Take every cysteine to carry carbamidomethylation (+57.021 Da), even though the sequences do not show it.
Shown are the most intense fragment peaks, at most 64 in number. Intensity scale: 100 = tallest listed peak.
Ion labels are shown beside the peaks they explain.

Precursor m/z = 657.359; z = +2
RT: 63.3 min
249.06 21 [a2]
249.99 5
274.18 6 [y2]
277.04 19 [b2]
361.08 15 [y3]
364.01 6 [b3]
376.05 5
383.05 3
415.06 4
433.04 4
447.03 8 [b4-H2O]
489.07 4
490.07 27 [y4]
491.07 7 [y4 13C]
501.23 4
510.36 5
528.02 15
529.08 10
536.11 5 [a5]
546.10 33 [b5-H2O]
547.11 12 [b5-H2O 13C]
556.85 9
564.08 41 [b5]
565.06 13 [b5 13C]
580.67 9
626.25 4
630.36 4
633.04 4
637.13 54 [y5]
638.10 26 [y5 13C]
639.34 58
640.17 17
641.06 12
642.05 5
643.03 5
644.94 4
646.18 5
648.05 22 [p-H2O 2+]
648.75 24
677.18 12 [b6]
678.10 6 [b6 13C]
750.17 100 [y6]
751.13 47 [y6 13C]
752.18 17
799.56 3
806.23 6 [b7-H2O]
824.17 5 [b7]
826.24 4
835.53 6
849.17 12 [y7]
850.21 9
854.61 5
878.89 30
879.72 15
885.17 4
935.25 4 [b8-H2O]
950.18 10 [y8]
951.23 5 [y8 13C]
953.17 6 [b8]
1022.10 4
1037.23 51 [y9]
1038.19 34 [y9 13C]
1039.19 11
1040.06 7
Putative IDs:
#1 YLSTVLFESVR [0.99]
Modified residues: none; Backbone bonds with an ion: 8 of 10; Observed mass: 1312.703 Da; Order not shown by the fragments: Y1-L2, V10-R11

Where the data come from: The proteins underwent trypsin digestion. The fragmentation method was CID. Fragment m/z values are accurate only to about 0.5.